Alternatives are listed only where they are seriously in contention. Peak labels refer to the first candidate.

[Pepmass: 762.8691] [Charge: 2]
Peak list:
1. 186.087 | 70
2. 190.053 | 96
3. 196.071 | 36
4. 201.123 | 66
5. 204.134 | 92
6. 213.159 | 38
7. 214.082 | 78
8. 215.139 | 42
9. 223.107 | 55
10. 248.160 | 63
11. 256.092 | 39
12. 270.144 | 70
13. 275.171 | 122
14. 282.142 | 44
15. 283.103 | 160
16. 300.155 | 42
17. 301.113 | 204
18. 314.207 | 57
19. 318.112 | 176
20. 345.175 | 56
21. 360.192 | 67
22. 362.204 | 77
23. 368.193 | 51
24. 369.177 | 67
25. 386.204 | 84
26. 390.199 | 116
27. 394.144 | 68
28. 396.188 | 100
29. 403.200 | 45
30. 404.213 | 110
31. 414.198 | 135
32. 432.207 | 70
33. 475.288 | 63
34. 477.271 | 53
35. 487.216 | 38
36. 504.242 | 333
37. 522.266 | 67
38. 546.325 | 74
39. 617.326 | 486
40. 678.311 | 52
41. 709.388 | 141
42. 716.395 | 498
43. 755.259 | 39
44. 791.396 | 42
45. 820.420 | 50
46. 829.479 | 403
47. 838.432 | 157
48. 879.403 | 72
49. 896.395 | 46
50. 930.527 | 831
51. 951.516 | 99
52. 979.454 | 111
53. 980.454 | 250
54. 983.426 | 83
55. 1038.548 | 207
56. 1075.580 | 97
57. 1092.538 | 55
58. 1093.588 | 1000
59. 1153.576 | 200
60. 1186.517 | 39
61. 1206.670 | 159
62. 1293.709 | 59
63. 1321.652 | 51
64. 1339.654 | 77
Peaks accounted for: y9 = 1038.548, y10 = 1153.576, y7 = 838.432, y6 = 709.388, y8 = 951.516, y3 = 362.204, y11 = 1339.654, y5 = 546.325, b2 = 186.087, y4 = 475.288, y2 = 248.160, y3-NH3 = 345.175, y11-H2O = 1321.652, y7-H2O = 820.420
Interpretation: ANWDSIEYALNTK
Posterior probability: 99%
Modifications: none; Molecular formula: C68H101N17O23; Monoisotopic mass: 1523.7256 Da; Bond coverage: 10 of 12; Protein match: Protein SGM1 (SGM1, P47166); Protein positions: 359-371; Species: Saccharomyces cerevisiae; Residues the ladder does not order: A1-N2, T12-K13

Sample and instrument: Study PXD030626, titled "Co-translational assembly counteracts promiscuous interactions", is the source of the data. The sample was obtained from Saccharomyces cerevisiae. The sample: material: affinity pull-down eluate. For digestion, trypsin was used. MS/MS acquired on Orbitrap Fusion Lumos. Fragments with a clear isotope pattern were recalculated as singly charged ions.